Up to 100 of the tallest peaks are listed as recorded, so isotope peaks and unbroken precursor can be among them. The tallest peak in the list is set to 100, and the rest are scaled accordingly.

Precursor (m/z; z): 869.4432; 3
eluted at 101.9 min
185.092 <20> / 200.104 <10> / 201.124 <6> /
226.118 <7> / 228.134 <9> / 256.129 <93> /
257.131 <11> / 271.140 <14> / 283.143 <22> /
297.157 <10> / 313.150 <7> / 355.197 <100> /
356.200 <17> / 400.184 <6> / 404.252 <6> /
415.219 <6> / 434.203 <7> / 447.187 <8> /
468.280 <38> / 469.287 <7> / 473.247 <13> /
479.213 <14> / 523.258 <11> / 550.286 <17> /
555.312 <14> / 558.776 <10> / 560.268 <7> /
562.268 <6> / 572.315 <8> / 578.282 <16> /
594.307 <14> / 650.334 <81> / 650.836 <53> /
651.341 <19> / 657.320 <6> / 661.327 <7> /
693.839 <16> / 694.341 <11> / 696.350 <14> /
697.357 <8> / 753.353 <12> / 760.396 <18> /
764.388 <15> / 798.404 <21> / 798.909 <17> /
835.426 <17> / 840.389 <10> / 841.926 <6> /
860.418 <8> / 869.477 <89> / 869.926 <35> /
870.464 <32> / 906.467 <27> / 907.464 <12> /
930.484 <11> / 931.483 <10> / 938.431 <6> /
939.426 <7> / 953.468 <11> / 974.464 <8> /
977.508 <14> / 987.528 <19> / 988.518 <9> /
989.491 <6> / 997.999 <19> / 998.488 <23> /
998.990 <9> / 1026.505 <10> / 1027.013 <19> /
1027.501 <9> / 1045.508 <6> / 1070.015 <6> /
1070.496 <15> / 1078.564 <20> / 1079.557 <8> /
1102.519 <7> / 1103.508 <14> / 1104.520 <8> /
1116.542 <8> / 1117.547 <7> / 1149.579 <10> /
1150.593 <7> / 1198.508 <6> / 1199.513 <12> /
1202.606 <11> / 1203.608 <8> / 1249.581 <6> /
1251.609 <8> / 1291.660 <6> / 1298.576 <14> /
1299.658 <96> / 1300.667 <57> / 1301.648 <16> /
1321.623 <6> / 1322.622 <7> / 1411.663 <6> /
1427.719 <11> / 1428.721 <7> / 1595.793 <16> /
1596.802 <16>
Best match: [Acetyl]-AAAVLSGPSAGSPAGAPGGTGGLSTVGSGPR (confidence 0.99)
Modified residues: acetylation on the N-terminus
Formula: C109H180N34O40
Monoisotopic mass: 2605.3096 Da
Error: -0.7 ppm
Backbone bonds with an ion: 16 of 30
Order not shown by the fragments: A1-A2, P8-G11, P13-A14, G15-A16, G18-T20, G22-L23, S24-T25, G27-R31
Peak assignments: 355.197 (b4), 1299.658 (y15), 256.129 (b3), 650.334 (y15(2+)), 1300.667 (y15 M+1), 650.836 (y15(2+) M+1), 468.280 (b5), 906.467 (b11-H2O), 798.404 (y19(2+)), 185.092 (b2), 987.528 (y11), 1027.013 (y25(2+) M+1), 651.341 (y15(2+) M+2), 997.999 (y24(2+)), 760.396 (y8), 798.909 (y19(2+) M+1), 356.200 (b4 M+1), 1595.793 (y19), 1596.802 (y19 M+1), 555.312 (b6), 473.247 (y5), 907.464 (b11-H2O M+1), 1427.719 (y17), 1202.606 (y14), 930.484 (y10), 257.131 (b3 M+1), 931.483 (y10 M+1), 297.157 (PAGA internal), 1026.505 (y25(2+)), 200.104 (y4-NH3(2+)), 228.134 (a3), 572.315 (y6), 1203.608 (y14 M+1), 469.287 (b5 M+1), 313.150 (GPSA internal), 1428.721 (y17 M+1), 226.118 (PAG internal), 201.124 (LS internal), 400.184 (PSAGS internal), 1070.015 (y26(2+)), 841.926 (y20(2+)), 989.491 (y24-NH3(2+))

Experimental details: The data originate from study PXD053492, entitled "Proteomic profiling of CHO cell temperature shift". Derived from Cricetulus griseus. Conditions of this sample: strain: CHO-K1 (monoclonal antibody producing); material: cells; medium: SFM-II; treatment: 37 °C (no shift). Digestion: trypsin. Recorded with HCD fragmentation (instrument: Orbitrap Eclipse).